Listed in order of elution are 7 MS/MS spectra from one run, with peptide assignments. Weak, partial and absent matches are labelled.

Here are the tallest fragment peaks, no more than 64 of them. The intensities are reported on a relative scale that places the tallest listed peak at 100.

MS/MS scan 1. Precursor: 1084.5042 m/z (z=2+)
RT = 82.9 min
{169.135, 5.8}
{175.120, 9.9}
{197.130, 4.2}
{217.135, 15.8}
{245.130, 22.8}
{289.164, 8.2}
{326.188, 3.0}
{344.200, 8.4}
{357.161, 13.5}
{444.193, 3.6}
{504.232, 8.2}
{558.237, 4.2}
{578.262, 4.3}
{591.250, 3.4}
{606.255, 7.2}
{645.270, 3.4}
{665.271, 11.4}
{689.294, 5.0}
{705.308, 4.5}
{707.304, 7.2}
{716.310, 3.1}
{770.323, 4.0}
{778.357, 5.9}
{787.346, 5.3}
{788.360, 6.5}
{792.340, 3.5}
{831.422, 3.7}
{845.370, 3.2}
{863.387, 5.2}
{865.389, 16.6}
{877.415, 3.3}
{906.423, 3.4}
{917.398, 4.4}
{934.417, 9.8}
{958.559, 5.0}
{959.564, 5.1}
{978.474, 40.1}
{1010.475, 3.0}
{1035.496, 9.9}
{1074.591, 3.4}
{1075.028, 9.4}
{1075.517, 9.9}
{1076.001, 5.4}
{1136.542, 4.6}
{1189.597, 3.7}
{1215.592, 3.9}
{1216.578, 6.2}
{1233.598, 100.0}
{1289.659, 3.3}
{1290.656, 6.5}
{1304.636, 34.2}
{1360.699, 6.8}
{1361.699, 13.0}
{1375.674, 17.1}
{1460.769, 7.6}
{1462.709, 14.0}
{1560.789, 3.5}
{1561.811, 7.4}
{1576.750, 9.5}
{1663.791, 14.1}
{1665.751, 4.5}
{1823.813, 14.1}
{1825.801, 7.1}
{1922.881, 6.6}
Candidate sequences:
1. FPVC[Carbamidomethyl]SNSAAPTGLSIC[Carbamidomethyl]SENR as its M+1 isotope [0.99]
Monoisotopic mass: 2165.9834 Da | Matched intensity: 73%
Fragment ions:
{169.135, 5.8} [int(PV-CO)]
{175.120, 9.9} [y1]
{197.130, 4.2} [int(PV)]
{217.135, 15.8} [a2]
{245.130, 22.8} [b2]
{289.164, 8.2} [y2]
{326.188, 3.0} [b3-H2O]
{344.200, 8.4} [b3]
{357.161, 13.5} [int(PVC[Carbamidomethyl])]
{444.193, 3.6} [int(PVC[Carbamidomethyl]S)]
{504.232, 8.2} [b4]
{558.237, 4.2} [int(PVC[Carbamidomethyl]SN)]
{578.262, 4.3} [?]
{591.250, 3.4} [?]
{606.255, 7.2} [?]
{645.270, 3.4} [int(PVC[Carbamidomethyl]SNS)]
{665.271, 11.4} [y5]
{689.294, 5.0} [?]
{705.308, 4.5} [b6]
{707.304, 7.2} [?]
{716.310, 3.1} [?]
{770.323, 4.0} [?]
{778.357, 5.9} [y6]
{787.346, 5.3} [?]
{788.360, 6.5} [?]
{792.340, 3.5} [b7]
{831.422, 3.7} [?]
{845.370, 3.2} [b8-H2O]
{863.387, 5.2} [?]
{865.389, 16.6} [y7]
{877.415, 3.3} [?]
{906.423, 3.4} [a9]
{917.398, 4.4} [?]
{934.417, 9.8} [b9]
{958.559, 5.0} [?]
{959.564, 5.1} [?]
{978.474, 40.1} [y8]
{1010.475, 3.0} [y19^2]
{1035.496, 9.9} [y9]
{1074.591, 3.4} [?]
{1075.028, 9.4} [?]
{1075.517, 9.9} [?]
{1076.001, 5.4} [?]
{1136.542, 4.6} [y10]
{1189.597, 3.7} [?]
{1215.592, 3.9} [y11-H2O]
{1216.578, 6.2} [y11-NH3]
{1233.598, 100.0} [y11]
{1289.659, 3.3} [?]
{1290.656, 6.5} [?]
{1304.636, 34.2} [y12]
{1360.699, 6.8} [?]
{1361.699, 13.0} [?]
{1375.674, 17.1} [y13]
{1460.769, 7.6} [?]
{1462.709, 14.0} [y14]
{1560.789, 3.5} [?]
{1561.811, 7.4} [?]
{1576.750, 9.5} [y15]
{1663.791, 14.1} [y16]
{1665.751, 4.5} [?]
{1823.813, 14.1} [y17]
{1825.801, 7.1} [?]
{1922.881, 6.6} [y18]

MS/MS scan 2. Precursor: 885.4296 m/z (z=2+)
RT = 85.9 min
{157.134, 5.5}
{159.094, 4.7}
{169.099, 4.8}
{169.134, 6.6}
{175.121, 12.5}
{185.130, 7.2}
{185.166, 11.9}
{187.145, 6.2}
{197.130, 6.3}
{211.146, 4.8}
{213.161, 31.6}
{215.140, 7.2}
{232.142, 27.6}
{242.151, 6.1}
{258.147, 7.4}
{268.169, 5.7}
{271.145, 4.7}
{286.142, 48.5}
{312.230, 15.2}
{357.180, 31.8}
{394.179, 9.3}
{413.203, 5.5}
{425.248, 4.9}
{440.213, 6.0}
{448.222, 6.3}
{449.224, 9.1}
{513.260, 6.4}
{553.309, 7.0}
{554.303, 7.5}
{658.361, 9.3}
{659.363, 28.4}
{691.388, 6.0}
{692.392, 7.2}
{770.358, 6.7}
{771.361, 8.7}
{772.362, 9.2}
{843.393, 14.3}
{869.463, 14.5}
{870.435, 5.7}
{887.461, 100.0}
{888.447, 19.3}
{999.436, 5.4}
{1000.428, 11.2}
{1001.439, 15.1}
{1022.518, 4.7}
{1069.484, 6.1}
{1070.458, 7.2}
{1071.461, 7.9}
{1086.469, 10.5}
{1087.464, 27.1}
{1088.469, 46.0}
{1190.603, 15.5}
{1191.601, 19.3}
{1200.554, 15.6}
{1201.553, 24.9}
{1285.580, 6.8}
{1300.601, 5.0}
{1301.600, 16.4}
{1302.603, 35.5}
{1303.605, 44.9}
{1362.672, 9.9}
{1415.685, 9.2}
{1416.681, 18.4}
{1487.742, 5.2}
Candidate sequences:
1. DGLALTLSNDVH[Oxidation]GNDGR [0.70]
Fragment ions:
{157.134, 5.5} [?]
{159.094, 4.7} [?]
{169.099, 4.8} [?]
{169.134, 6.6} [?]
{175.121, 12.5} [y1]
{185.130, 7.2} [?]
{185.166, 11.9} [?]
{187.145, 6.2} [?]
{197.130, 6.3} [?]
{211.146, 4.8} [?]
{213.161, 31.6} [?]
{215.140, 7.2} [?]
{232.142, 27.6} [y2]
{242.151, 6.1} [?]
{258.147, 7.4} [a3]
{268.169, 5.7} [?]
{271.145, 4.7} [?]
{286.142, 48.5} [b3]
{312.230, 15.2} [?]
{357.180, 31.8} [b4]
{394.179, 9.3} [?]
{413.203, 5.5} [?]
{425.248, 4.9} [?]
{440.213, 6.0} [?]
{448.222, 6.3} [?]
{449.224, 9.1} [?]
{513.260, 6.4} [?]
{553.309, 7.0} [?]
{554.303, 7.5} [?]
{658.361, 9.3} [?]
{659.363, 28.4} [?]
{691.388, 6.0} [?]
{692.392, 7.2} [?]
{770.358, 6.7} [y7]
{771.361, 8.7} [?]
{772.362, 9.2} [?]
{843.393, 14.3} [?]
{869.463, 14.5} [?]
{870.435, 5.7} [?]
{887.461, 100.0} [?]
{888.447, 19.3} [?]
{999.436, 5.4} [y9]
{1000.428, 11.2} [?]
{1001.439, 15.1} [?]
{1022.518, 4.7} [?]
{1069.484, 6.1} [?]
{1070.458, 7.2} [?]
{1071.461, 7.9} [?]
{1086.469, 10.5} [y10]
{1087.464, 27.1} [?]
{1088.469, 46.0} [?]
{1190.603, 15.5} [?]
{1191.601, 19.3} [?]
{1200.554, 15.6} [?]
{1201.553, 24.9} [?]
{1285.580, 6.8} [?]
{1300.601, 5.0} [y12]
{1301.600, 16.4} [?]
{1302.603, 35.5} [?]
{1303.605, 44.9} [?]
{1362.672, 9.9} [?]
{1415.685, 9.2} [?]
{1416.681, 18.4} [?]
{1487.742, 5.2} [?]

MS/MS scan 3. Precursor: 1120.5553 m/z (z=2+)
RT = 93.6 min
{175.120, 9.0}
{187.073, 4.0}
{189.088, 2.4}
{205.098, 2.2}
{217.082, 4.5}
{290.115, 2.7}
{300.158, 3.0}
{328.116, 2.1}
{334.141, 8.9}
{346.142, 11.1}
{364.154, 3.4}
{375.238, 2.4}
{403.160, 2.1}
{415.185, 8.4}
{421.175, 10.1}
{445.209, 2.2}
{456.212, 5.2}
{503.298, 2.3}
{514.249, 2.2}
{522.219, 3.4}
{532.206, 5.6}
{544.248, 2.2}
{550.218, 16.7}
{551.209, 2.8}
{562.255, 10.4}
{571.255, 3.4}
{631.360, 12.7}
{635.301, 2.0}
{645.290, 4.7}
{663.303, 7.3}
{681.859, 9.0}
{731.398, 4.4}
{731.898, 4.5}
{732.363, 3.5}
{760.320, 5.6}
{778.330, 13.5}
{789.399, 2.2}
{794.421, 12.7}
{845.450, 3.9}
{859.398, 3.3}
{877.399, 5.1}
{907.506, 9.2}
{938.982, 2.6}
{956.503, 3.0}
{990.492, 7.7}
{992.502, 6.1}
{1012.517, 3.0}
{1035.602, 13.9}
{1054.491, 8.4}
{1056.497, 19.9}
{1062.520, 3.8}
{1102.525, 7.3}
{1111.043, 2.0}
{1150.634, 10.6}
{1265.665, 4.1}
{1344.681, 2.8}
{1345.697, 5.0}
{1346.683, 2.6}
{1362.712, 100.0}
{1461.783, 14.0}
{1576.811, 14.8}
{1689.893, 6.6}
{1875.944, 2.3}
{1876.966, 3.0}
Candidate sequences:
1. DTFGELDVPDDKLYGAQTVR as its M+1 isotope [0.99]
Monoisotopic mass: 2238.0804 Da | Matched intensity: 79%
Fragment ions:
{175.120, 9.0} [y1]
{187.073, 4.0} [int(GE)]
{189.088, 2.4} [a2]
{205.098, 2.2} [int(FG)]
{217.082, 4.5} [b2]
{290.115, 2.7} [?]
{300.158, 3.0} [int(GEL)]
{328.116, 2.1} [int(PDD)]
{334.141, 8.9} [int(FGE)]
{346.142, 11.1} [b3-H2O]
{364.154, 3.4} [b3]
{375.238, 2.4} [y3]
{403.160, 2.1} [b4-H2O]
{415.185, 8.4} [int(GELD)]
{421.175, 10.1} [b4]
{445.209, 2.2} [?]
{456.212, 5.2} [int(PDDK)]
{503.298, 2.3} [y4]
{514.249, 2.2} [?]
{522.219, 3.4} [a5]
{532.206, 5.6} [b5-H2O]
{544.248, 2.2} [?]
{550.218, 16.7} [b5]
{551.209, 2.8} [?]
{562.255, 10.4} [?]
{571.255, 3.4} [?]
{631.360, 12.7} [y6]
{635.301, 2.0} [?]
{645.290, 4.7} [b6-H2O]
{663.303, 7.3} [b6]
{681.859, 9.0} [y12^2]
{731.398, 4.4} [y13^2]
{731.898, 4.5} [y13^2+i]
{732.363, 3.5} [int(PDDKLY)]
{760.320, 5.6} [b7-H2O]
{778.330, 13.5} [b7]
{789.399, 2.2} [?]
{794.421, 12.7} [y7]
{845.450, 3.9} [y15^2]
{859.398, 3.3} [b8-H2O]
{877.399, 5.1} [b8]
{907.506, 9.2} [y8]
{938.982, 2.6} [?]
{956.503, 3.0} [?]
{990.492, 7.7} [?]
{992.502, 6.1} [?]
{1012.517, 3.0} [?]
{1035.602, 13.9} [y9]
{1054.491, 8.4} [?]
{1056.497, 19.9} [?]
{1062.520, 3.8} [?]
{1102.525, 7.3} [?]
{1111.043, 2.0} [prec-H2O^2]
{1150.634, 10.6} [y10]
{1265.665, 4.1} [y11]
{1344.681, 2.8} [?]
{1345.697, 5.0} [y12-NH3]
{1346.683, 2.6} [?]
{1362.712, 100.0} [y12]
{1461.783, 14.0} [y13]
{1576.811, 14.8} [y14]
{1689.893, 6.6} [y15]
{1875.944, 2.3} [y17]
{1876.966, 3.0} [?]

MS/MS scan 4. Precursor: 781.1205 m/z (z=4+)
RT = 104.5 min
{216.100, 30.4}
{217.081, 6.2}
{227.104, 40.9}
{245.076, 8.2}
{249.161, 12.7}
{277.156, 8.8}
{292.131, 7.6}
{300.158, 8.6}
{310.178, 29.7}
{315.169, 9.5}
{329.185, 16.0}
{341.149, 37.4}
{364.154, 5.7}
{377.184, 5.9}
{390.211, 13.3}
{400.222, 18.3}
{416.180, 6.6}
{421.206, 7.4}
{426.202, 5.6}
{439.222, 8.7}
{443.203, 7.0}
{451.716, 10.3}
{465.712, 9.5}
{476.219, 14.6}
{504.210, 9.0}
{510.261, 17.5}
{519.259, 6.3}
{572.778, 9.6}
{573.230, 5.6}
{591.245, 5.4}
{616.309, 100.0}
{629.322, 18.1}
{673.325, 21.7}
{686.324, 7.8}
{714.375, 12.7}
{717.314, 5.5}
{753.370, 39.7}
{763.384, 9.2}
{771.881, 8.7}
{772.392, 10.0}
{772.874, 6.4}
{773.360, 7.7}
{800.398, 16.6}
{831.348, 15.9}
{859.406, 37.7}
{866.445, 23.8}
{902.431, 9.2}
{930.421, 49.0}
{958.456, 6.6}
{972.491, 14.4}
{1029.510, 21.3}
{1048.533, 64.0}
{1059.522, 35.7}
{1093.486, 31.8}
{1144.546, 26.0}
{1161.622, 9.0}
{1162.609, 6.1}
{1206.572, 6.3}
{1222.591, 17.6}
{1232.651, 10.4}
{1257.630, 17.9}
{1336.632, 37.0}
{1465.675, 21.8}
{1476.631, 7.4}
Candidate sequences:
1. FLHGM[Oxidation]DNVYLADEGN[Deamidated]GIIDYLHPEGTGR as its M+1 isotope [0.90]
Monoisotopic mass: 3119.4295 Da | Matched intensity: 45%
Fragment ions:
{216.100, 30.4} [int(GTG)]
{217.081, 6.2} [?]
{227.104, 40.9} [?]
{245.076, 8.2} [?]
{249.161, 12.7} [?]
{277.156, 8.8} [?]
{292.131, 7.6} [?]
{300.158, 8.6} [int(LAD)]
{310.178, 29.7} [?]
{315.169, 9.5} [?]
{329.185, 16.0} [?]
{341.149, 37.4} [?]
{364.154, 5.7} [?]
{377.184, 5.9} [y7^2]
{390.211, 13.3} [y4]
{400.222, 18.3} [?]
{416.180, 6.6} [b7^2]
{421.206, 7.4} [?]
{426.202, 5.6} [?]
{439.222, 8.7} [?]
{443.203, 7.0} [?]
{451.716, 10.3} [?]
{465.712, 9.5} [b8^2]
{476.219, 14.6} [?]
{504.210, 9.0} [?]
{510.261, 17.5} [?]
{519.259, 6.3} [y5]
{572.778, 9.6} [y10^2]
{573.230, 5.6} [?]
{591.245, 5.4} [?]
{616.309, 100.0} [y6]
{629.322, 18.1} [y11^2]
{673.325, 21.7} [?]
{686.324, 7.8} [?]
{714.375, 12.7} [y13^2]
{717.314, 5.5} [b6]
{753.370, 39.7} [y7]
{763.384, 9.2} [y14-NH3^2]
{771.881, 8.7} [y14^2]
{772.392, 10.0} [?]
{772.874, 6.4} [?]
{773.360, 7.7} [?]
{800.398, 16.6} [y15^2]
{831.348, 15.9} [b7]
{859.406, 37.7} [?]
{866.445, 23.8} [y8]
{902.431, 9.2} [a8]
{930.421, 49.0} [b8]
{958.456, 6.6} [?]
{972.491, 14.4} [?]
{1029.510, 21.3} [y9]
{1048.533, 64.0} [?]
{1059.522, 35.7} [?]
{1093.486, 31.8} [b9]
{1144.546, 26.0} [y10]
{1161.622, 9.0} [?]
{1162.609, 6.1} [?]
{1206.572, 6.3} [b10]
{1222.591, 17.6} [?]
{1232.651, 10.4} [?]
{1257.630, 17.9} [y11]
{1336.632, 37.0} [?]
{1465.675, 21.8} [?]
{1476.631, 7.4} [?]

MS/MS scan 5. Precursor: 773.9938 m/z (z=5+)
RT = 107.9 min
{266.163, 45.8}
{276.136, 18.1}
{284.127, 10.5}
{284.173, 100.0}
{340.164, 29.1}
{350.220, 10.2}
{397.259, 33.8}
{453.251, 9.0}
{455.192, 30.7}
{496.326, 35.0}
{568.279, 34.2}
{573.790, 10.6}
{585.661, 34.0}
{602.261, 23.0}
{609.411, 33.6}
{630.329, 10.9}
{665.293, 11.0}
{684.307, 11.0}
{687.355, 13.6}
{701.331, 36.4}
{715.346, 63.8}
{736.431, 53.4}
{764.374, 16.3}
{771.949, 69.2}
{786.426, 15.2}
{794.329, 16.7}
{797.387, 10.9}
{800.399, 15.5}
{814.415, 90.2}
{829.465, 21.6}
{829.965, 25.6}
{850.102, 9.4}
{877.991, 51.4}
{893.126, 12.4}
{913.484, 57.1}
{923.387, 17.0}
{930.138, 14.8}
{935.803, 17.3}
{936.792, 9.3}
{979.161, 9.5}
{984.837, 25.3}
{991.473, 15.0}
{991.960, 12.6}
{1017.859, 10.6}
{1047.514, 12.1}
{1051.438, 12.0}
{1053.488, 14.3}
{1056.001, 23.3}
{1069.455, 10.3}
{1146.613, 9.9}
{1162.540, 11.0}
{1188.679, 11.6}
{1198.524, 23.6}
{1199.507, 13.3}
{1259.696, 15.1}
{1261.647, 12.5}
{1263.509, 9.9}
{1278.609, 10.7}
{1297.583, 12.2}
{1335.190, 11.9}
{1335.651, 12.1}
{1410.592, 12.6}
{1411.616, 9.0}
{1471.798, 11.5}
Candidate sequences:
1. IPNQDFVVFQEYRTDEEPDAPFRYEAVIVIHK as its M+1 isotope [0.95]
Monoisotopic mass: 3863.9159 Da | Matched intensity: 74% | Species: Bombyx mori
Fragment ions:
{266.163, 45.8} [y2-H2O]
{276.136, 18.1} [int(FQ)]
{284.127, 10.5} [int(PDA)]
{284.173, 100.0} [y2]
{340.164, 29.1} [int(PNQ)]
{350.220, 10.2} [int(VIH)]
{397.259, 33.8} [y3]
{453.251, 9.0} [b4]
{455.192, 30.7} [int(PNQD)]
{496.326, 35.0} [y4]
{568.279, 34.2} [b5]
{573.790, 10.6} [?]
{585.661, 34.0} [y15^3]
{602.261, 23.0} [int(PNQDF)]
{609.411, 33.6} [y5]
{630.329, 10.9} [?]
{665.293, 11.0} [?]
{684.307, 11.0} [?]
{687.355, 13.6} [a6]
{701.331, 36.4} [int(PNQDFV)]
{715.346, 63.8} [b6]
{736.431, 53.4} [y12^2]
{764.374, 16.3} [int(PFRYEA)]
{771.949, 69.2} [y13^2]
{786.426, 15.2} [a7]
{794.329, 16.7} [?]
{797.387, 10.9} [b7-NH3]
{800.399, 15.5} [?]
{814.415, 90.2} [b7]
{829.465, 21.6} [y14^2]
{829.965, 25.6} [y14^2+i]
{850.102, 9.4} [y21^3]
{877.991, 51.4} [y15^2]
{893.126, 12.4} [y22^3]
{913.484, 57.1} [b8]
{923.387, 17.0} [?]
{930.138, 14.8} [?]
{935.803, 17.3} [y23^3]
{936.792, 9.3} [?]
{979.161, 9.5} [?]
{984.837, 25.3} [y24^3]
{991.473, 15.0} [b16^2]
{991.960, 12.6} [?]
{1017.859, 10.6} [y25^3]
{1047.514, 12.1} [?]
{1051.438, 12.0} [?]
{1053.488, 14.3} [?]
{1056.001, 23.3} [b17^2]
{1069.455, 10.3} [?]
{1146.613, 9.9} [?]
{1162.540, 11.0} [?]
{1188.679, 11.6} [?]
{1198.524, 23.6} [?]
{1199.507, 13.3} [?]
{1259.696, 15.1} [?]
{1261.647, 12.5} [?]
{1263.509, 9.9} [?]
{1278.609, 10.7} [?]
{1297.583, 12.2} [?]
{1335.190, 11.9} [?]
{1335.651, 12.1} [?]
{1410.592, 12.6} [?]
{1411.616, 9.0} [?]
{1471.798, 11.5} [?]

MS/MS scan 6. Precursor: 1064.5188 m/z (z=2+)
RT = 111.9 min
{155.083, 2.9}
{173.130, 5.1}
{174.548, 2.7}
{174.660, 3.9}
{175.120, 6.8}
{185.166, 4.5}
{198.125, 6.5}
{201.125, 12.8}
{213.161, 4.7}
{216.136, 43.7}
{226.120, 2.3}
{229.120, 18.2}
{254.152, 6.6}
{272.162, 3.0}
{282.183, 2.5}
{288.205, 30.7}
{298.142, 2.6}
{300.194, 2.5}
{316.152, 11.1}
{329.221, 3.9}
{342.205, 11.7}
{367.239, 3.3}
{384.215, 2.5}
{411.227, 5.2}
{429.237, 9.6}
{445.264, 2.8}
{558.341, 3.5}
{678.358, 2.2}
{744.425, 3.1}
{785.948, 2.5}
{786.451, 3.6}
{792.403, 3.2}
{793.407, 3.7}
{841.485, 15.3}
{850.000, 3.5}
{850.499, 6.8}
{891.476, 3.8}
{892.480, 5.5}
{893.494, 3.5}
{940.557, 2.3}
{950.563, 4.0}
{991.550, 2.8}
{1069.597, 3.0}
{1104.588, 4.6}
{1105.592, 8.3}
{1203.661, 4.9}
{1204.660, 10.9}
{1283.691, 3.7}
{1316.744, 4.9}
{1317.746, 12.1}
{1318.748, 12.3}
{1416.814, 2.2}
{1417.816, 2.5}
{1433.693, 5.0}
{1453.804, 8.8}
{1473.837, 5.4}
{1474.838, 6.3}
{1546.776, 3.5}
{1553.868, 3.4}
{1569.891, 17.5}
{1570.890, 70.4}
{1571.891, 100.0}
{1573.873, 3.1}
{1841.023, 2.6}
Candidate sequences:
1. SLAYM[Oxidation]LSD[Dehydrated]AGYDVWLGNVR [0.15]
2. SLAYM[Oxidation]LSDAGYD[Dehydrated]VWLGNVR [0.15]
3. SLAYM[Oxidation]LS[Dehydrated]DAGYDVWLGNVR [0.10]
Too few site-determining ions to place the modification firmly.
Fragment ions for the leading candidate:
{155.083, 2.9} [?]
{173.130, 5.1} [a2]
{174.548, 2.7} [?]
{174.660, 3.9} [?]
{175.120, 6.8} [y1]
{185.166, 4.5} [?]
{198.125, 6.5} [?]
{201.125, 12.8} [b2]
{213.161, 4.7} [?]
{216.136, 43.7} [?]
{226.120, 2.3} [?]
{229.120, 18.2} [?]
{254.152, 6.6} [b3-H2O]
{272.162, 3.0} [b3]
{282.183, 2.5} [?]
{288.205, 30.7} [?]
{298.142, 2.6} [?]
{300.194, 2.5} [?]
{316.152, 11.1} [?]
{329.221, 3.9} [?]
{342.205, 11.7} [?]
{367.239, 3.3} [?]
{384.215, 2.5} [?]
{411.227, 5.2} [?]
{429.237, 9.6} [?]
{445.264, 2.8} [?]
{558.341, 3.5} [y5]
{678.358, 2.2} [?]
{744.425, 3.1} [y6]
{785.948, 2.5} [?]
{786.451, 3.6} [?]
{792.403, 3.2} [?]
{793.407, 3.7} [?]
{841.485, 15.3} [?]
{850.000, 3.5} [?]
{850.499, 6.8} [?]
{891.476, 3.8} [?]
{892.480, 5.5} [?]
{893.494, 3.5} [?]
{940.557, 2.3} [?]
{950.563, 4.0} [?]
{991.550, 2.8} [?]
{1069.597, 3.0} [?]
{1104.588, 4.6} [?]
{1105.592, 8.3} [?]
{1203.661, 4.9} [?]
{1204.660, 10.9} [?]
{1283.691, 3.7} [?]
{1316.744, 4.9} [?]
{1317.746, 12.1} [?]
{1318.748, 12.3} [?]
{1416.814, 2.2} [?]
{1417.816, 2.5} [?]
{1433.693, 5.0} [y13]
{1453.804, 8.8} [?]
{1473.837, 5.4} [?]
{1474.838, 6.3} [?]
{1546.776, 3.5} [y14]
{1553.868, 3.4} [?]
{1569.891, 17.5} [?]
{1570.890, 70.4} [?]
{1571.891, 100.0} [?]
{1573.873, 3.1} [?]
{1841.023, 2.6} [?]

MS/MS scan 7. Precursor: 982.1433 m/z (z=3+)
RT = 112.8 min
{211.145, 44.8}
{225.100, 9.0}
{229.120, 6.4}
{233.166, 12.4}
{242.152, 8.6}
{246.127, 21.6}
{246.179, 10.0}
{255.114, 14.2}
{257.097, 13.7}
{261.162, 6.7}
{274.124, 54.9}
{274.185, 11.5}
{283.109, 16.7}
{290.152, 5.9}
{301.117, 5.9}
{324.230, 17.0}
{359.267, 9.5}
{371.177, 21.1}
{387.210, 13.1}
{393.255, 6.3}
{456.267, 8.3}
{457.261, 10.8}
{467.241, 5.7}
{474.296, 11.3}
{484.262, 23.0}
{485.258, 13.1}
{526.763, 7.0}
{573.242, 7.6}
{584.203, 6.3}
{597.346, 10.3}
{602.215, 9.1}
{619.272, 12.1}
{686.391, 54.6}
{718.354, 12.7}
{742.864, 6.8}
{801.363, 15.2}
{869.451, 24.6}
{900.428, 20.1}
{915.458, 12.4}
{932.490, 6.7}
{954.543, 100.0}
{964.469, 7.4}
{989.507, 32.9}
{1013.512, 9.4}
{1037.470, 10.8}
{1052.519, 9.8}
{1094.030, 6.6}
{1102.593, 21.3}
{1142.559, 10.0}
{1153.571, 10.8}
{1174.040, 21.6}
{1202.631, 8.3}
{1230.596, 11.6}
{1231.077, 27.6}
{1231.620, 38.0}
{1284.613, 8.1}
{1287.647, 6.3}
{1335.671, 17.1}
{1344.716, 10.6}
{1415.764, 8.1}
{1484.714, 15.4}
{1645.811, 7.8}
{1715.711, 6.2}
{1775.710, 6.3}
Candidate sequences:
1. IC[Carbamidomethyl]PLIC[Carbamidomethyl]ILNSC[Carbamidomethyl]DC[Carbamidomethyl]RPGYVYDDLVK as its M+1 isotope [0.90]
Monoisotopic mass: 2942.3799 Da | Matched intensity: 30% | Species: Bombyx mori
Fragment ions:
{211.145, 44.8} [?]
{225.100, 9.0} [?]
{229.120, 6.4} [?]
{233.166, 12.4} [?]
{242.152, 8.6} [?]
{246.127, 21.6} [a2]
{246.179, 10.0} [y2]
{255.114, 14.2} [?]
{257.097, 13.7} [?]
{261.162, 6.7} [?]
{274.124, 54.9} [b2]
{274.185, 11.5} [?]
{283.109, 16.7} [?]
{290.152, 5.9} [?]
{301.117, 5.9} [?]
{324.230, 17.0} [int(PLI)]
{359.267, 9.5} [y3]
{371.177, 21.1} [b3]
{387.210, 13.1} [int(LIC[Carbamidomethyl])]
{393.255, 6.3} [?]
{456.267, 8.3} [a4]
{457.261, 10.8} [y4-NH3]
{467.241, 5.7} [?]
{474.296, 11.3} [y4]
{484.262, 23.0} [b4]
{485.258, 13.1} [?]
{526.763, 7.0} [?]
{573.242, 7.6} [?]
{584.203, 6.3} [?]
{597.346, 10.3} [b5]
{602.215, 9.1} [?]
{619.272, 12.1} [?]
{686.391, 54.6} [?]
{718.354, 12.7} [?]
{742.864, 6.8} [y12^2]
{801.363, 15.2} [?]
{869.451, 24.6} [?]
{900.428, 20.1} [?]
{915.458, 12.4} [?]
{932.490, 6.7} [?]
{954.543, 100.0} [?]
{964.469, 7.4} [?]
{989.507, 32.9} [?]
{1013.512, 9.4} [?]
{1037.470, 10.8} [y17^2]
{1052.519, 9.8} [?]
{1094.030, 6.6} [y18^2]
{1102.593, 21.3} [?]
{1142.559, 10.0} [?]
{1153.571, 10.8} [?]
{1174.040, 21.6} [y19^2]
{1202.631, 8.3} [?]
{1230.596, 11.6} [y20^2]
{1231.077, 27.6} [?]
{1231.620, 38.0} [?]
{1284.613, 8.1} [?]
{1287.647, 6.3} [?]
{1335.671, 17.1} [y22^2]
{1344.716, 10.6} [?]
{1415.764, 8.1} [?]
{1484.714, 15.4} [y12]
{1645.811, 7.8} [?]
{1715.711, 6.2} [?]
{1775.710, 6.3} [?]

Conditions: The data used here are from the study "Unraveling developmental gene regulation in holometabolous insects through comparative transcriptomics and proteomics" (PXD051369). Source species: Bombyx mori. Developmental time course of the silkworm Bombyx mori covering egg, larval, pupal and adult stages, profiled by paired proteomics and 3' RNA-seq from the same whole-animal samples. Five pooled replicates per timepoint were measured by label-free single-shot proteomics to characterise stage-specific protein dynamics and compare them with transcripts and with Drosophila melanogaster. The sample: material: whole animal; time: egg, freshly laid (white); stage: egg. Protease: trypsin. Precursors were fragmented using HCD; instrument: Orbitrap Exploris 480.